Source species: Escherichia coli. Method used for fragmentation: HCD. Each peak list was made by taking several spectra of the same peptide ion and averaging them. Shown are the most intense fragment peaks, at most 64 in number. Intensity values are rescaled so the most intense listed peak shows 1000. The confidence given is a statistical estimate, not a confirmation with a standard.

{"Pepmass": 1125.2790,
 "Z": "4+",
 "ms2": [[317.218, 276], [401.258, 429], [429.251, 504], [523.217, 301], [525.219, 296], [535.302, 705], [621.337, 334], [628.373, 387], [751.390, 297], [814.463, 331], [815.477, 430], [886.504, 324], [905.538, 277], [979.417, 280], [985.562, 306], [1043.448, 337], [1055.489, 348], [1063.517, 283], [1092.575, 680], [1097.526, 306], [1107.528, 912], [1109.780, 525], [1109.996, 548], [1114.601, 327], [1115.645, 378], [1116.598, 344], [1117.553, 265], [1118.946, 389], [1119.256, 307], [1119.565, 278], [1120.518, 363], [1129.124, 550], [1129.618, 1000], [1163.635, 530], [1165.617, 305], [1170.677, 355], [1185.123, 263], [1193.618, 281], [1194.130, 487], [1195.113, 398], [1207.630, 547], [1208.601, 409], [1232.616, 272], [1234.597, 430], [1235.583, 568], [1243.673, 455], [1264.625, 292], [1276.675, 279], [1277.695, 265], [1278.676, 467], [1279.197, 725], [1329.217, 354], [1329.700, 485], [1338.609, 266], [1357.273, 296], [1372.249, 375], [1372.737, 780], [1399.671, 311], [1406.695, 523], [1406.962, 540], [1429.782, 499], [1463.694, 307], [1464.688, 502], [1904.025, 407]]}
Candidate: APLFGYC[Carbamidomethyl]C[Carbamidomethyl]SGVVYTEHENPEETM[Oxidation]YQVLHHQFVASALAVK
Certainty: 60%
Other candidates: none of these 40%
Assignments:
317.22 → y3
401.26 → a4
429.25 → b4
815.48 → y15-H2O(2+)
905.54 → y9
1107.53 → y38(4+)
1170.68 → y11
1207.63 → y21(2+)
1264.63 → y22(2+)
1357.27 → y35(3+)